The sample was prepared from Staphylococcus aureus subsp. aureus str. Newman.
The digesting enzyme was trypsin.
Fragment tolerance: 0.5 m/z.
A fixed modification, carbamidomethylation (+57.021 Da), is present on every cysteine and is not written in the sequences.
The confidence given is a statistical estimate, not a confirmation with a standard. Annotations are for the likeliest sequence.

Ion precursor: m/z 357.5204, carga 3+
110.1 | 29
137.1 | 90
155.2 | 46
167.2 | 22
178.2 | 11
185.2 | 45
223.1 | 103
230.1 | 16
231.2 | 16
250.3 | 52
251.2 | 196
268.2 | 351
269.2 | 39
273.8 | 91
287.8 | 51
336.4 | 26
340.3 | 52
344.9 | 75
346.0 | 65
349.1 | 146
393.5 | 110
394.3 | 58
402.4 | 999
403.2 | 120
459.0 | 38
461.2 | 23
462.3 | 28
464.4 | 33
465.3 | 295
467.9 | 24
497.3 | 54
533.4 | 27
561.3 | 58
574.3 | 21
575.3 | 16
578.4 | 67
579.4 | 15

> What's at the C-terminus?
K (lysine).

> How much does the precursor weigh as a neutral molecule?
1069.539 Da, from (m/z − 1.00728) × 3.

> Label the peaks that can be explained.
  155.2 y1 +K(+8.01)
  268.2 y2 +I
  497.3 y4 +ND
  461.2 b4
  574.3 b5 +I
  287.8 b5 2+
  344.9 b6 2+ +N
  402.4 b7 2+ +D
  459.0 b8 2+ +I
  137.1 y1-H2O
  250.3 y2-H2O
  251.2 y2-NH3
  110.1 immonium H

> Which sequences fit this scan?
GHHEINDIK(+8.01)
ID confidence: secure, 99%

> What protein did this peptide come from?
Proline--tRNA ligase (proS, A6QGG3), residues 296 to 304.

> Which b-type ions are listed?
b4, b5, b6, b7 and b8.

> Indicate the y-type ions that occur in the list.
y1, y2 and y4.